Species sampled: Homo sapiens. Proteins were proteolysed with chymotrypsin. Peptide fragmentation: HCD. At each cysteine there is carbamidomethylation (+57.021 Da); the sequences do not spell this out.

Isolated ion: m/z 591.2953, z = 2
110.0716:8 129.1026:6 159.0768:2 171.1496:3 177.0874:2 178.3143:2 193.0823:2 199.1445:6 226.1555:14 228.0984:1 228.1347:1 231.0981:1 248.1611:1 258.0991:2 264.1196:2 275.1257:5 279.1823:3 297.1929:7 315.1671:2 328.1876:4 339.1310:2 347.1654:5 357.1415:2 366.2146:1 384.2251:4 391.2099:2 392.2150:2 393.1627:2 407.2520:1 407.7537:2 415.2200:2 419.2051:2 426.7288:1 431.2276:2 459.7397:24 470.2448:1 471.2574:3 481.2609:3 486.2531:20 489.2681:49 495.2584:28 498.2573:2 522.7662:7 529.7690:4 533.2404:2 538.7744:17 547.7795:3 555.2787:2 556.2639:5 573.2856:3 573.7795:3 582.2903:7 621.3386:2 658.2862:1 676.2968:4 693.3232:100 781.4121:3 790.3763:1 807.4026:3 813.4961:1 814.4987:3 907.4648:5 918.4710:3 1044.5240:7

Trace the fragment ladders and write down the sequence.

Given a precursor m/z of 591.2953 and a charge of 2+, the neutral mass equals 1180.576 Da.

y ions in order from the C-terminus, measured from water plus a proton (19.018):
y2 193.0823: +174.0645 = tentatively S + S
y3 264.1196: +71.0373 = A
y4 392.2150: +128.0954 = K
y5 489.2681: +97.0531 = P
y? 907.4648: +418.1967 = an unread stretch
y? 1044.5240: +137.0592 = H
From the end of the y ladder to the whole peptide (MH+): 137.06 = H

Beginning at a proton (1.007), read the b ions from the N-terminus:
b2 275.1257: +274.1184 = tentatively H + H
b3 431.2276: +156.1019 = R
b5 693.3232: +262.0956 = a gap, perhaps D + F, or M + M
b6 790.3763: +97.0531 = P
b7 918.4710: +128.0947 = K
Subtracting water and the last b ion from MH+: 245.10 = a gap, perhaps M + N

These steps get as far as HHR<262.0956>PKA<174.0645>, leaving the gaps open.

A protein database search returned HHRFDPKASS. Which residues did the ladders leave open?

262.0956 Da is FD, whose residues add up to 262.095.
174.0645 Da is SS, whose residues add up to 174.064.
Calculated mass 1180.574 Da; observed 1180.576 Da.

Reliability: 99%
Peak assignments: b5 = 693.32, y5 = 489.27, b8 2+ = 495.26, b7 2+ = 459.74, b8-H2O 2+ = 486.25, b9 2+ = 538.77, PK internal = 226.16, immonium H = 110.07, precursor-H2O 2+ = 582.29, y9 2+ = 522.77, PKA internal = 297.19, y9 = 1044.52, y8 = 907.46, HRFD internal = 556.26, b5 2+ = 347.17, b2 = 275.13, b9-H2O 2+ = 529.77, PKAS internal = 384.23, b5-NH3 = 676.30, b7 = 918.47, y5-H2O = 471.26, y4 = 392.22, AS internal = 159.08, b3 = 431.23, y3 = 264.12, RFD internal = 419.21, y2 = 193.08, b6 = 790.38